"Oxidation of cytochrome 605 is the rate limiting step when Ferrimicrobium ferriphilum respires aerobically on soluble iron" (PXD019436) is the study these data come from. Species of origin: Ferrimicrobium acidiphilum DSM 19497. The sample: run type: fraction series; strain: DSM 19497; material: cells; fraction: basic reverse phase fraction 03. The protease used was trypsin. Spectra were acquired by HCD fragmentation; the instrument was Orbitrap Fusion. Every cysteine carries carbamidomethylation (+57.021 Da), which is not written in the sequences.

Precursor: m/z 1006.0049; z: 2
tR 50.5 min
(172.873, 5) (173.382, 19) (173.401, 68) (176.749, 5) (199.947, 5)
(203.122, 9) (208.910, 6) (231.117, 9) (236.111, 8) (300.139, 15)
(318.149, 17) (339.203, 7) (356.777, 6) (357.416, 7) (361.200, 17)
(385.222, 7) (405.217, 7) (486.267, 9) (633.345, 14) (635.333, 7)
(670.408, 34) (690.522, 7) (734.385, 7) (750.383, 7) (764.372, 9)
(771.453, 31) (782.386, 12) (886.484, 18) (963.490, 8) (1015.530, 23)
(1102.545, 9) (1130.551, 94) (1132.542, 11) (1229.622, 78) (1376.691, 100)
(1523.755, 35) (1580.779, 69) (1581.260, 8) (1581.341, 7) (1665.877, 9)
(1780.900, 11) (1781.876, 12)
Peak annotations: 361.20 = y2; 670.41 = y5; 771.45 = y6; 886.48 = y7; 1015.53 = y8; 1130.55 = y9; 1229.62 = y10; 1376.69 = y11; 1523.76 = y12; 1580.78 = y13; 1780.90 = y15; 231.12 = b2; 318.15 = b3; 635.33 = b6; 782.39 = b7; 300.14 = b3-H2O; 203.12 = a2; 405.22 = int SLGF
Potential peptides:
1. VMSLGFFVDEDTPVIWR (0.99)
Theoretical neutral mass: 2009.9921 Da
Error: +1.6 ppm
Measured neutral mass: 2009.995 Da
Residues the ladder does not order: V1-M2, P13-I15, W16-R17